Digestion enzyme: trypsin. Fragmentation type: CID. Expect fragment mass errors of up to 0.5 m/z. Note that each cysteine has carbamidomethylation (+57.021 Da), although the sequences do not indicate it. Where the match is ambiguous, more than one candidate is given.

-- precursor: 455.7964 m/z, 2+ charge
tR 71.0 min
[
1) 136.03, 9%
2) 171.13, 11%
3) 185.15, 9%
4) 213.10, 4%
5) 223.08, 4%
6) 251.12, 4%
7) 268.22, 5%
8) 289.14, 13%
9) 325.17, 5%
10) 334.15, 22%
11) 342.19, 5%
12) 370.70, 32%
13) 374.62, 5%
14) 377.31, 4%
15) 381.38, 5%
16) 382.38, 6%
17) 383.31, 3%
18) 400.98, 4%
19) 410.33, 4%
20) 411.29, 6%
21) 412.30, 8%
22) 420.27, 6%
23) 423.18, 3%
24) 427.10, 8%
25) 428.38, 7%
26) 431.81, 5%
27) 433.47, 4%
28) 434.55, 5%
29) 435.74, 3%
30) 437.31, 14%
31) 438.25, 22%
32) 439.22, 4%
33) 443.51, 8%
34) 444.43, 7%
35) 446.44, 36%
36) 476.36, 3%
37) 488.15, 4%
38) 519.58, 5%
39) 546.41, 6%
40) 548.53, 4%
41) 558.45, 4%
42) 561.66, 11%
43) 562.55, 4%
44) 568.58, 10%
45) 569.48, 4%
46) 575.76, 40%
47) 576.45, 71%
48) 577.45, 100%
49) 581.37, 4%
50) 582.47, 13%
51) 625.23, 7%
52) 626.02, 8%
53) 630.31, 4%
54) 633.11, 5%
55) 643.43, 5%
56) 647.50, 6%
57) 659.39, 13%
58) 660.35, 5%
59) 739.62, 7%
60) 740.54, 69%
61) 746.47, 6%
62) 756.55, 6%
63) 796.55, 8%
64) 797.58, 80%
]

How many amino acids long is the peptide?
8 residues.

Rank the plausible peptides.
IGYPVIIK(+8.01) (confidence 0.99)

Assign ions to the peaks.
577.45 (y5) | 797.58 (y7) | 740.54 (y6) | 446.44 (parent-H2O++) | 370.70 (y6++) | 334.15 (b3) | 289.14 (y5++) | 171.13 (b2) | 136.03 (Imm-Y) | 756.55 (b7) | 643.43 (b6) | 268.22 (y2) | 381.38 (y3)

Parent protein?
Biotin carboxylase (TMSFP482_14500, A0A5S9I4R7), residues 150 to 157 (shared; other genes: 5).

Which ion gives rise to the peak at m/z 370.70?
The peak at m/z 370.70 is assigned to y6++, which represents the last 6 residues (YPVIIK), charge 2+.

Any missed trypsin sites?
The peptide contains none.

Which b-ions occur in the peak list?
b2, b3, b6 and b7.